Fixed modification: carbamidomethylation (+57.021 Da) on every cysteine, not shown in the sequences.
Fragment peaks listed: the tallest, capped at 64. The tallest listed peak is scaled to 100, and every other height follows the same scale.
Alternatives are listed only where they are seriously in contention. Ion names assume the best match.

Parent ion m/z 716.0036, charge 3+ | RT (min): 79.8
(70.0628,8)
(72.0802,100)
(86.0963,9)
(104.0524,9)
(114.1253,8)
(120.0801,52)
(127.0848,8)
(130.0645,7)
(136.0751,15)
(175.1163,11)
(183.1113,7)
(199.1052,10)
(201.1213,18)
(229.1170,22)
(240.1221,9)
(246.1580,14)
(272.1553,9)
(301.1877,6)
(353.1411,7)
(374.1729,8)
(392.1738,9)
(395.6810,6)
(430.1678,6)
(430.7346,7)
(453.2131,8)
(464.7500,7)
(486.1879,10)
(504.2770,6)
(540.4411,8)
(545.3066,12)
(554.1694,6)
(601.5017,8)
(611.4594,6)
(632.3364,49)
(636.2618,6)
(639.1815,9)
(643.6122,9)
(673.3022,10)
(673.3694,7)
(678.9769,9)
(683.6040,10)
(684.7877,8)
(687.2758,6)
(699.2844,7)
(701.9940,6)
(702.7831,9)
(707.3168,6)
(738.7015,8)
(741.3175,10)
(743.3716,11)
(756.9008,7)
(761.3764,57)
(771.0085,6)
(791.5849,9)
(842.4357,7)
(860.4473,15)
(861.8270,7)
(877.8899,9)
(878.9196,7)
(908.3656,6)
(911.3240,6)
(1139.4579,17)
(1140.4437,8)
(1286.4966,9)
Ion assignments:
175.12,y1
246.16,y2
545.31,y5
632.34,y6
761.38,y7
860.45,y8
430.73,y8++
877.89,y16++
229.12,b2
1139.46,b10
1286.50,b11
743.37,y7-H2O
842.44,y8-H2O
374.17,b3-H2O
636.26,b5-H2O
201.12,a2
70.06,imm P
72.08,imm V
86.10,imm L/I
120.08,imm F
136.08,imm Y
Leading candidate: EVYFDGPTDDFVESDALAR
Est. probability: 0.90
Alternatives: n/a
Precursor error: +16.4 ppm; Intensity explained: 58%; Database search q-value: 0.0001; Protein: Cobalamin import ATP-binding protein BtuD (znuC, I3R776); Residues: 236-254; Protein's organism: Haloferax mediterranei; Order not shown by the fragments: E1-V2, F4-D10, D15-L17

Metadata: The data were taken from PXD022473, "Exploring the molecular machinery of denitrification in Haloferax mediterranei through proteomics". This sample is of Haloferax mediterranei ATCC 33500 origin. Sample conditions: strain: R-4 (ATCC 33500); material: membrane fraction (detergent micelles); genotype: wild type; treatment: anaerobic with 50 mM nitrate (denitrifying); time: 6 days anaerobic incubation; medium: 20% salt water with 0.5% yeast extract; extract: Triton X-100 solubilised membrane proteins; method: reversed-phase peptide LC, positive ESI QTOF, Auto MS/MS. Proteins were cut into peptides with trypsin. How were the ions fragmented? By CID.